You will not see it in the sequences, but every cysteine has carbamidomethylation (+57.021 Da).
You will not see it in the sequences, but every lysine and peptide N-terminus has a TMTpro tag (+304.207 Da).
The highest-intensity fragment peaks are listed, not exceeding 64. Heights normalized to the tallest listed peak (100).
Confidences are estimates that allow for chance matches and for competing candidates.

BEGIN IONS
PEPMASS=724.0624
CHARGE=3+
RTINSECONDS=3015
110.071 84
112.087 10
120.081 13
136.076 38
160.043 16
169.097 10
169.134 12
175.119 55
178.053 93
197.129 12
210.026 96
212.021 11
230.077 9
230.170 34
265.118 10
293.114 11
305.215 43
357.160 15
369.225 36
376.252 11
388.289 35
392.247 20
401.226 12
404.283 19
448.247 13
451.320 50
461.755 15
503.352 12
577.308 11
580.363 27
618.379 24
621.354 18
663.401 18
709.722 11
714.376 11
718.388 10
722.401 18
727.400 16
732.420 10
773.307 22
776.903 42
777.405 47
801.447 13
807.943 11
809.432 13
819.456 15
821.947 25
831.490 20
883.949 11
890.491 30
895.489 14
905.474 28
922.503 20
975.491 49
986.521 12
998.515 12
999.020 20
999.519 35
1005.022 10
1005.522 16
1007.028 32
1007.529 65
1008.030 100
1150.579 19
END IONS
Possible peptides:
1. VVDNSALGSTPYHRPPR - almost certain, 99%
Modifications: only the fixed ones | Molecular formula: C89[13C]7H153N27[15N]2O28 | Theoretical neutral mass: 2169.1615 Da | Precursor mass error: +1.8 ppm | Intensity explained: 35% | Bonds covered: 9 of 16 | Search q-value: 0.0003 | Protein's organism: Mus musculus | Order not fixed by the main ion series: L7-T10, P11-R14
Ion assignments: 110.071: imm H | 175.119: y1 | 777.405: y14^2+ M+1 | 305.215: tag ion | 776.903: y14^2+ | 136.076: imm Y | 369.225: y3 | 890.491: b6 | 905.474: y7-NH3 | 618.379: b3 | 922.503: y7 | 1150.579: y10-NH3 | 404.283: b1 | 819.456: b5 | 461.755: y7^2+ | 801.447: b5-H2O | 503.352: b2 | 883.949: y16^2+ | 718.388: parent-NH3^3+ | 732.420: b4 | 112.087: imm R-NH3

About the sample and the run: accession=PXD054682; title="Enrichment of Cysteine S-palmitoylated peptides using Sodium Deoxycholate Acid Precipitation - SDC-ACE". Species listed for the study: Acyrthosiphon pisum and Mus musculus. The sample: material: tissue membrane protein fraction (pooled TMT mix of six tissues); tmt channels: kidney, heart, brain, liver, brown adipose tissue, white adipose tissue (2 replicates each), tissue mixture; extract: SDC-ACE enriched de-palmitoylated peptides; method: TMTpro labelling, high pH RP fractionation, Orbitrap Exploris 480, HCD; fraction: high pH fraction 05. Digestion enzyme: trypsin. Fragment ions were generated by HCD.